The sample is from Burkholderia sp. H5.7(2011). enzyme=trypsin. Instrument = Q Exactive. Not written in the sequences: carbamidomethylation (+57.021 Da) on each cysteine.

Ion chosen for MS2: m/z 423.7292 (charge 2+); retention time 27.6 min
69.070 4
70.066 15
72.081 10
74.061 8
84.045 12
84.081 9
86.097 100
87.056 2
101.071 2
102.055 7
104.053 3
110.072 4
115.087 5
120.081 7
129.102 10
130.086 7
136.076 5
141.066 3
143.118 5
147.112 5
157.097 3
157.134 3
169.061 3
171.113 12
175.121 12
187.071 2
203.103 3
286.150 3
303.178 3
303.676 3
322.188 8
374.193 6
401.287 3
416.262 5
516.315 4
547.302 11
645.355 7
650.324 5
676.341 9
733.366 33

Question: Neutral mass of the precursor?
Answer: Subtract 1.00728 from the m/z and multiply the result by 2: 845.444 Da.

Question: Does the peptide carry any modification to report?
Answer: No, none.

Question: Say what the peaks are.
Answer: y(1) +R = 175.121 | y(2) +Q = 303.178 | y(3) +L = 416.262 | y(4) +M = 547.302 | y(5) +E = 676.341 | y(6) +G = 733.366 | b(2) +IG = 171.113 | y(2)-NH3 = 286.150 | a(2) = 143.118 | internal-GE-H2O = 169.061 | internal-GE = 187.071 | E-H2O immonium = 84.045 | L/I immonium = 86.097 | Q immonium = 101.071 | E immonium = 102.055 | M immonium = 104.053

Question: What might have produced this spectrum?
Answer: IGEMLQR - firm, 99%

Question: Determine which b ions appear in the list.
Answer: b2.

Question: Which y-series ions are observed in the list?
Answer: y1, y2, y3, y4, y5 and y6.